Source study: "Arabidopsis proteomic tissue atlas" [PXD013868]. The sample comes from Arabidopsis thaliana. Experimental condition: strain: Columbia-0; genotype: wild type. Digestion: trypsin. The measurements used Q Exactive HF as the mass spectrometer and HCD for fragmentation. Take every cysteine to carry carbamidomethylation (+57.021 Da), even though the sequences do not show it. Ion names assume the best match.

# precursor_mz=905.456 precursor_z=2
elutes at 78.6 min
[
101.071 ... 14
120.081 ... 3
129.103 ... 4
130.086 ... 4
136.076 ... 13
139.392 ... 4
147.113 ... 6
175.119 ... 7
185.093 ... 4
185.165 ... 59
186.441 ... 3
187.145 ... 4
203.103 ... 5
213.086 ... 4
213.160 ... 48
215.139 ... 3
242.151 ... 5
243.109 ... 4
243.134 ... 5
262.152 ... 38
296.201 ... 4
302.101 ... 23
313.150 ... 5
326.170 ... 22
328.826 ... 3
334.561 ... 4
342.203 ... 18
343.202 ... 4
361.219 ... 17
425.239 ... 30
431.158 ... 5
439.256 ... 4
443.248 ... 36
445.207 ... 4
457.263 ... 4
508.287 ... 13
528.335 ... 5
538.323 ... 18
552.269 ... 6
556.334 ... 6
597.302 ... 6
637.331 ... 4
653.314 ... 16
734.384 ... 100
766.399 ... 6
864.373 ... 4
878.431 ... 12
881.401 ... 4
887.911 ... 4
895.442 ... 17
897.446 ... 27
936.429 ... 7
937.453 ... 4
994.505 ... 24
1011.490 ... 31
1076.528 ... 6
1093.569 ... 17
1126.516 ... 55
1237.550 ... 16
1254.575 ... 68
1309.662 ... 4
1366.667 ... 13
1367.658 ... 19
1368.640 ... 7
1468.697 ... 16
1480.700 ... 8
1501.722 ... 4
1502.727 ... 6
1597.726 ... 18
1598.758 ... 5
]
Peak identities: 175.119: y1, 262.152: y2, 361.219: y3, 508.287: y4, 637.331: y5, 734.384: y6, 897.446: y7, 1011.490: y8, 1126.516: y9, 1254.575: y10, 1367.658: y11, 1468.697: y12, 213.160: b2, 342.203: b3, 443.248: b4, 556.334: b5, 1076.528: b9, 1237.550: y10-17, 425.239: b4-18, 538.323: b5-18, 185.165: a2, 528.335: a5, 187.145: int. TL-28, 215.139: int. TL, 242.151: int. LQ, 243.134: int. IE, 457.263: int. IETL, 101.071: imm(Q), 120.081: imm(F), 136.076: imm(Y)
Likeliest peptide: VIETLQDNYPEFVSR
Certainty: near certain
Elemental formula: C81H124N20O27
Monoisotopic mass: 1808.8945 Da
Backbone bonds with an ion: 13 of 14
Precursor neutral mass: 1808.897 Da
Apparently also in the isolation window: TTQNGSEVVELTEFEK (2+, m/z 905.94): 147.113: y1, 203.103: b2, 445.207: b4, 552.269: y4, 653.314: y5, 766.399: y6, 895.442: y7, 994.505: y8, 1366.667: y12